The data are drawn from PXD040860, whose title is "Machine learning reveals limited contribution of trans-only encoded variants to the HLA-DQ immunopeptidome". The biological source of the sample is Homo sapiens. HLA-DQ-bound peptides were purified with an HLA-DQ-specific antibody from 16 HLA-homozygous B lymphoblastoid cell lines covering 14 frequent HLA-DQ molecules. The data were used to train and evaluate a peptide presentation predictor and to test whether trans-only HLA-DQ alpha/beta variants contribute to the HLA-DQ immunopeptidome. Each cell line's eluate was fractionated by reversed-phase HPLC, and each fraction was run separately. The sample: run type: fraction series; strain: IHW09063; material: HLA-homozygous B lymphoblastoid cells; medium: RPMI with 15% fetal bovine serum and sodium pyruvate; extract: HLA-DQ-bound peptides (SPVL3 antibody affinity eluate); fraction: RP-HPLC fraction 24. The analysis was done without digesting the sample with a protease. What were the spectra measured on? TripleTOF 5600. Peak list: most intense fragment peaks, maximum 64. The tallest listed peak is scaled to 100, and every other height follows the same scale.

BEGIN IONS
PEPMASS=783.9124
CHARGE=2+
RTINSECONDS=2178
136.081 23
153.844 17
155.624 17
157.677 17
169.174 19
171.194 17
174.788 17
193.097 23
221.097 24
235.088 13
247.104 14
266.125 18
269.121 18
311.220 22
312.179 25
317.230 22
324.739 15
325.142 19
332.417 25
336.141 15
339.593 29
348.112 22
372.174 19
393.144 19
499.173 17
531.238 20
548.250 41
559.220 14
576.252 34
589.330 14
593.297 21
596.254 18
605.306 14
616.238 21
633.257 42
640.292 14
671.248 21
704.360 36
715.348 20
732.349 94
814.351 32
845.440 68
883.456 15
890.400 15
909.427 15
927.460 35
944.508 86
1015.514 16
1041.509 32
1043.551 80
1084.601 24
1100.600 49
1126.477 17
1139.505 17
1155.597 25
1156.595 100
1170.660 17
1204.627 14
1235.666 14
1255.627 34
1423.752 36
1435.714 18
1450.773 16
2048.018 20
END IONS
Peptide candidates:
1) (-17.03)-QNVNHGVLVVGYGDL, probability 0.90
PTMs: cyclisation to pyroglutamate on the N-terminus
Chemical formula: C70H107N19O22
Monoisotopic mass: 1565.7838 Da
Mass error: +16.9 ppm
Backbone bonds with an ion: 9 of 14
From protein: Cathepsin S (CTSS, P25774)
Protein's organism: Homo sapiens
Matched peaks:
ion	m/z
b3	325.142
internal GYGD	393.144
b5-17	559.220
b5	576.252
y6-18	605.306
b6-17	616.238
b6	633.257
y7-18	704.360
b7-17	715.348
b7	732.349
b8	845.440
b9-17	927.460
b9	944.508
b10	1043.551
b11	1100.600
b14	1435.714